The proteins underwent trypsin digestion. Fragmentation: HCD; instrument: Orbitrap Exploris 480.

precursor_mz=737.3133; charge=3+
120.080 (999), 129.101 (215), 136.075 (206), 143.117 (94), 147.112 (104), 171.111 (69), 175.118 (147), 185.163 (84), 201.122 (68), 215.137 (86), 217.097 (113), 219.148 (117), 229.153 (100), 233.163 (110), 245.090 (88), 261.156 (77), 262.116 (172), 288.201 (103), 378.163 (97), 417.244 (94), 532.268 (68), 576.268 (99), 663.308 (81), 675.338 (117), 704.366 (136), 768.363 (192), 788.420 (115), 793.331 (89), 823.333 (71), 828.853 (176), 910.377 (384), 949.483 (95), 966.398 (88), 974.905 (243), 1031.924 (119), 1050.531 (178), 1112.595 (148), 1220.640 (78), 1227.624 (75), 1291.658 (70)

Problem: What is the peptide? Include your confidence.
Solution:
1) FNEYAGRGEFESC(+57.02)MDELR | almost certain, 99%

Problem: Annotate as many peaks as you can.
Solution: 175.118 y_1 +R | 288.201 y_2 +L | 417.244 y_3 +E | 532.268 y_4 +D | 663.308 y_5 +M | 823.333 y_6 +C(+57.02) | 910.377 y_7 +S | 793.331 y_13++ | 828.853 y_14++ +A | 974.905 y_16++ +EY | 1031.924 y_17++ +N | 262.116 b_2 +FN | 966.398 y_16-NH3++ | 245.090 b_2-NH3 | 120.080 imm. F | 136.075 imm. Y

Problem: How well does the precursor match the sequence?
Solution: With a calculated m/z of 737.3141, the error comes to -1.1 ppm.

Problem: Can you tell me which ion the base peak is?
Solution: The peak at m/z 120.080 is imm. F: the immonium ion of phenylalanine.

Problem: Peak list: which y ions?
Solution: y1, y2, y3, y4, y5, y6, y7, y13, y14, y16 and y17.